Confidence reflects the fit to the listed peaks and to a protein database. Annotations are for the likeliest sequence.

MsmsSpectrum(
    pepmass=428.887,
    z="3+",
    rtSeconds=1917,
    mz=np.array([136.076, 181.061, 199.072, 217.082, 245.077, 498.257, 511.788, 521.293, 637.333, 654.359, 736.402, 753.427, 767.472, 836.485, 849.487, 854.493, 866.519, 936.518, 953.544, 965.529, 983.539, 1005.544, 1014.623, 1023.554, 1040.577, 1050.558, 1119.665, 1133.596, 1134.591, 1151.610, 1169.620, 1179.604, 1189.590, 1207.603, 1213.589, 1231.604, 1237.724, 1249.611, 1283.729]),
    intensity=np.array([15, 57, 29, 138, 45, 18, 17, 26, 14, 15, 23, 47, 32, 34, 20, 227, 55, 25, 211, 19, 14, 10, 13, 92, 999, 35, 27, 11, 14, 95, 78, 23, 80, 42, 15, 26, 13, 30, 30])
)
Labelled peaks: y3 at 498.257, y4 at 654.359, y5 at 753.427, y6 at 866.519, y7 at 953.544, y8 at 1040.577, y9 at 1169.620, b2 at 245.077, y4-NH3 at 637.333, y5-NH3 at 736.402, y6-NH3 at 849.487, y7-NH3 at 936.518, y8-NH3 at 1023.554, y8-H2O++ at 511.788, y9-H2O at 1151.610, a2 at 217.082
Assignment: DESSLVRHRW (confident)
Modifications: none; Monoisotopic mass: 1283.6371 Da; Bonds covered: 7 of 9; Protein: Beta-secretase 2 (BACE2, Q9Y5Z0); Residues: 508-517; Species: Homo sapiens; Precursor neutral mass: 1283.639 Da; Order not fixed by the main ion series: H8-W10

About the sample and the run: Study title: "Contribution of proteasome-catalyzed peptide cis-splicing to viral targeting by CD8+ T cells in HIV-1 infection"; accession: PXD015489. Organism(s): Homo sapiens. Cells lysed, HLA-I complexes immunoprecipitated with W6/32, peptides acid-eluted, RP-HPLC fractionated (odd/even pools without beta2-microglobulin), label-free LC-MS/MS on Orbitrap Fusion Lumos with de novo sequencing. The workflow contained no protease digestion step. The instrument in this experiment was Orbitrap Fusion Lumos.